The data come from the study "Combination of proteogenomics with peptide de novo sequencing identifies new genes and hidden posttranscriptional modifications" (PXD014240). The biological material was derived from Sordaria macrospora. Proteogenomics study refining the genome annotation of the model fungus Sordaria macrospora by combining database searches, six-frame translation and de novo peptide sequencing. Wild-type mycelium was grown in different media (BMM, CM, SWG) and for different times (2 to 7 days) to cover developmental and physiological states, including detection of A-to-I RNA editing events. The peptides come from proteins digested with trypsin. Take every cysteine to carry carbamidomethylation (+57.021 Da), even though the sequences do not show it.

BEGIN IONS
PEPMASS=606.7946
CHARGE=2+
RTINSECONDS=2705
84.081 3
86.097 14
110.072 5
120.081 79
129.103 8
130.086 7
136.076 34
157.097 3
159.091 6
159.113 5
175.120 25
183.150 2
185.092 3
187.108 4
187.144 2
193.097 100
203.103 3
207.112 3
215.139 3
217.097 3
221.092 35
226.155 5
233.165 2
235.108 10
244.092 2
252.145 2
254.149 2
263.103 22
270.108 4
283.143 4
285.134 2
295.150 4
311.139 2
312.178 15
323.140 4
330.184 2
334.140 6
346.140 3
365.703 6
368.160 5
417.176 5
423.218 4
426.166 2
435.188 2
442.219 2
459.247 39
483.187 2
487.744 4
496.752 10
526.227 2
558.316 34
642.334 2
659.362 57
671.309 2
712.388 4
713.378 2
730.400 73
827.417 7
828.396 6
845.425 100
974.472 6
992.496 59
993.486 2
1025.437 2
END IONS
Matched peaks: 110.07 is immonium H | 120.08 is immonium F | 136.08 is immonium Y | 175.12 is y1 | 193.10 is a2 | 221.09 is b2 | 235.11 is int FD-CO | 263.10 is int FD | 283.14 is int YF-CO | 285.13 is int FH | 295.15 is y2-NH3 | 311.14 is int YF | 312.18 is y2 | 330.18 is y5^2+ | 334.14 is int FDA | 365.70 is y6^2+ | 368.16 is b3 | 423.22 is y7^2+ | 426.17 is int YFD | 435.19 is int FDAT | 442.22 is y3-NH3 | 459.25 is y3 | 483.19 is b4 | 487.74 is y8-H2O^2+ | 496.75 is y8^2+ | 558.32 is y4 | 642.33 is y5-NH3 | 659.36 is y5 | 712.39 is y6-H2O | 713.38 is y6-NH3 | 730.40 is y6 | 827.42 is y7-H2O | 828.40 is y7-NH3 | 845.43 is y7 | 992.50 is y8
Sequence: GYFDATVFHR (99%)
Elemental formula: C57H77N15O15
Precursor mass error: +1.9 ppm
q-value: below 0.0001
Protein match: Peptidyl-prolyl cis-trans isomerase (SMACR_01262, A0A8S8ZS96)
Organism: Sordaria macrospora
Observed mass: 1211.575 Da
Residues whose order the peaks leave open: G1-Y2